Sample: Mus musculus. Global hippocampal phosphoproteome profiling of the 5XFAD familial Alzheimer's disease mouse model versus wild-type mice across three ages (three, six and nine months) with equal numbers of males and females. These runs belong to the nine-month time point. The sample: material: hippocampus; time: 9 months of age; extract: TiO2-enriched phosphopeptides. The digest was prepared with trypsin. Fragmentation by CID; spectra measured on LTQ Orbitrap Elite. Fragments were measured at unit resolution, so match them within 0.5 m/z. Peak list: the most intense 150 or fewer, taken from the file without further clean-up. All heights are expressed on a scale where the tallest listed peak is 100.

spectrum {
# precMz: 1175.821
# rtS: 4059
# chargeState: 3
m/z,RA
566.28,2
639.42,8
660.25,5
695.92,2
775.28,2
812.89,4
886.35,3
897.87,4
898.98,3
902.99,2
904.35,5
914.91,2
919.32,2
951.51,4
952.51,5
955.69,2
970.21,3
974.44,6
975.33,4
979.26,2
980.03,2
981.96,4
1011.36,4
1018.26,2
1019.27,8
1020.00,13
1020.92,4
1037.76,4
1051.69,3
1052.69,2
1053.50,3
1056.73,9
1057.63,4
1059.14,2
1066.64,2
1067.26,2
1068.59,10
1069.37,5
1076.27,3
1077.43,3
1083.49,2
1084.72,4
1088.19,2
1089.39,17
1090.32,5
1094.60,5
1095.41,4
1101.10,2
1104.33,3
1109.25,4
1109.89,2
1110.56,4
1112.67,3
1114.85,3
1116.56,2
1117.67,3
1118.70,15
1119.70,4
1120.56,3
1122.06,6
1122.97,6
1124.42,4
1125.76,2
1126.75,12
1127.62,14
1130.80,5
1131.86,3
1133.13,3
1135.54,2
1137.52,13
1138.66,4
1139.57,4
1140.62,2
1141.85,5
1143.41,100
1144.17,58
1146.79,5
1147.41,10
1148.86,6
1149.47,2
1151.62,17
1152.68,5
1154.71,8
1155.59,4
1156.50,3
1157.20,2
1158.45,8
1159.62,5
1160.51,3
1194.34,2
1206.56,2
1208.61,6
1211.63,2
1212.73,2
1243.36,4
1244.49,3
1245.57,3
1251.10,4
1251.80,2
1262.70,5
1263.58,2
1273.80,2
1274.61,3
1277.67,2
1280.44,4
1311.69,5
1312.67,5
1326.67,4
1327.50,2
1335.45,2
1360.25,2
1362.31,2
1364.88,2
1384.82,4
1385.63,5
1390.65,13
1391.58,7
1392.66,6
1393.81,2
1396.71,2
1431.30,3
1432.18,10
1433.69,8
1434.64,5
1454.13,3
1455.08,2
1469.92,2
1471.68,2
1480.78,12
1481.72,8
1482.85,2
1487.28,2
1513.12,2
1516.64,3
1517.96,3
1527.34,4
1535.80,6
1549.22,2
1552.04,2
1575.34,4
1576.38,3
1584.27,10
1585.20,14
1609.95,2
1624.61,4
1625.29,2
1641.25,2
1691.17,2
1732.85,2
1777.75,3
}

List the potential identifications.
- M(+15.99)LPHAPGVQMQAIPEDAVHEDS(+79.97)GDEDGEDPDK (90%)
- MLPHAPGVQM(+15.99)QAIPEDAVHEDS(+79.97)GDEDGEDPDK (10%)
Localization is not certain.

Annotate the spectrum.
1143.41 prec-H3PO4+++, 1089.39 y30+++, 1151.62 y21-H2O++, 1390.65 b13+, 1020.00 y18++ or b19++, 1480.78 y27++, 1584.27 b29++ or y30-H3PO4++, 1068.59 y19++, 1432.18 y26++, 1433.69 b26++, 1391.58 b13+ iso1, 660.25 y6+, 904.35 y8+, 1262.70 b24-H3PO4++, 1243.36 y11+, 1384.82 b26-H3PO4++, 1244.49 y11+ iso1, 566.28 b5+, 1277.67 b12+, 775.28 y7+

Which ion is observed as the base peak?
The signal at m/z 1143.41 is annotated prec-H3PO4+++: the whole peptide after loss of phosphoric acid.

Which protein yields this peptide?
Histone deacetylase 2 (Hdac2, P70288), residues 373 to 404.